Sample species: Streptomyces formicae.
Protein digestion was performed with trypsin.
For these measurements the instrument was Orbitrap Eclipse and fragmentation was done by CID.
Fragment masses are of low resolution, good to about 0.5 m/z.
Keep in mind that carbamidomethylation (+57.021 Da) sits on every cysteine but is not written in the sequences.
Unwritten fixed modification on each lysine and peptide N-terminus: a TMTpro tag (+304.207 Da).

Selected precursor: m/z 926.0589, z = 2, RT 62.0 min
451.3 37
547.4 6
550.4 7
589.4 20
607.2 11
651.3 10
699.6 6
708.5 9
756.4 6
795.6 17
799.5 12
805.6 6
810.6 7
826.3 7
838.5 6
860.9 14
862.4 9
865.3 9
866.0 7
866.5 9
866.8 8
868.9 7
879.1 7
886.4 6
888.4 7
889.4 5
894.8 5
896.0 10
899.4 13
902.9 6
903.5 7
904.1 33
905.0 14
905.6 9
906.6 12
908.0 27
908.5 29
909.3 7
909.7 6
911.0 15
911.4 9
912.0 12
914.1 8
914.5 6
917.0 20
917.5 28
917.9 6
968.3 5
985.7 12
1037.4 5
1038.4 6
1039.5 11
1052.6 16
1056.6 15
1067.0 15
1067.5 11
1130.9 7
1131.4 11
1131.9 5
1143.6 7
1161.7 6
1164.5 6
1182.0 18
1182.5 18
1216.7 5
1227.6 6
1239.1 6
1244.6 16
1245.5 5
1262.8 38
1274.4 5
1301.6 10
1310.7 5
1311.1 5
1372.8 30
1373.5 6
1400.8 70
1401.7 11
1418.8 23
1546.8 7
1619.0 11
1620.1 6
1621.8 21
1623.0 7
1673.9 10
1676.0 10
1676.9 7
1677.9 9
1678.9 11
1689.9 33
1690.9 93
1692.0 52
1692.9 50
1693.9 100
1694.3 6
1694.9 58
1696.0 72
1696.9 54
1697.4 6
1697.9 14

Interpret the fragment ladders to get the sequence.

The neutral mass of the precursor (m/z 926.0589, 2+) is 1850.103 Da.

y series, read from the C-terminus, beginning at water plus a proton (19.018):
y1 451.3: +432.3 = K(+304.21)
y2 550.4: +99.1 = V
y4 708.5: +158.1 = a gap that could be A + S, or G + T
y5 795.6: +87.1 = S
y6 866.5: +70.9 = A
y7 1052.6: +186.1 = W
y9 1262.8: +210.2 = a gap that could be L/I + P
y10 1418.8: +156.0 = R
Subtract the last y ion from the whole peptide (MH+): 432.3 = Q with the terminal +304.21

In the b series, reading runs from the N-terminus and begins at a proton (1.007):
b2 589.4: +588.4 = a gap that could be F + H, or H + M(+15.99), or Q + R, after taking off the terminal +304.21
b4 799.5: +210.1 = a gap that could be L/I + P
b5 985.7: +186.2 = W
b6 1056.6: +70.9 = A
b7 1143.6: +87.0 = S
b9 1301.6: +158.0 = a gap that could be A + S, or G + T
b10 1400.8: +99.2 = V
The whole peptide (MH+ - H2O) lies 432.3 above the last b ion, matching K(+304.21)

Sequence with mass gaps: QR[210.1]WAS[158.0]VK.

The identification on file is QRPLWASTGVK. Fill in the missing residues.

210.1: PL, 210.137 by calculation
158.0: TG, 158.069 by calculation
Peptide mass: 1850.102 Da (calculated).

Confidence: 99%
Peak annotations: [(1400.8, "b10"), (1262.8, "y9"), (451.3, "y1"), (1372.8, "a10"), (1418.8, "y10"), (917.0, "precursor-H2O(2+)"), (589.4, "b2"), (795.6, "y5"), (1052.6, "y7"), (1056.6, "b6"), (985.7, "b5"), (799.5, "b4"), (1401.7, "b10 M+1"), (1301.6, "b9"), (651.3, "b9(2+)"), (708.5, "y4"), (866.5, "y6"), (1143.6, "b7"), (550.4, "y2"), (1227.6, "b8-NH3"), (1216.7, "a8")]